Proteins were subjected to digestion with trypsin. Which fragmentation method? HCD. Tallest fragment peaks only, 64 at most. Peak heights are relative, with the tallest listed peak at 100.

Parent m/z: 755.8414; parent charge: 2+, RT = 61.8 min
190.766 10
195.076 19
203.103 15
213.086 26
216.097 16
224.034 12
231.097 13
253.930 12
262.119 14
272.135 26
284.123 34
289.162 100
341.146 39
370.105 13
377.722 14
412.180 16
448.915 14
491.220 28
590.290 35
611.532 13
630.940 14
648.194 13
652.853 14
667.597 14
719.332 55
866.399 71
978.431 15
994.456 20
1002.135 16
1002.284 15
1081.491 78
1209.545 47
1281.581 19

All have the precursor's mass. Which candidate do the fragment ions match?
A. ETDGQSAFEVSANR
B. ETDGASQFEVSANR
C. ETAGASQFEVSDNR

Option C. Totals of matched b and y ions: 2 for A, 2 for B and 9 for C.

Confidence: 99%
Assignments: 203.103 (a2+), 213.086 (b2-H2O+), 216.097 (internal SQ), 231.097 (b2+), 272.135 (y2-NH3+), 284.123 (b3-H2O+), 289.162 (y2+), 341.146 (b4-H2O+), 412.180 (b5-H2O+), 491.220 (y4+), 590.290 (y5+), 719.332 (y6+), 866.399 (y7+), 994.456 (y8+), 1081.491 (y9+), 1209.545 (y11+)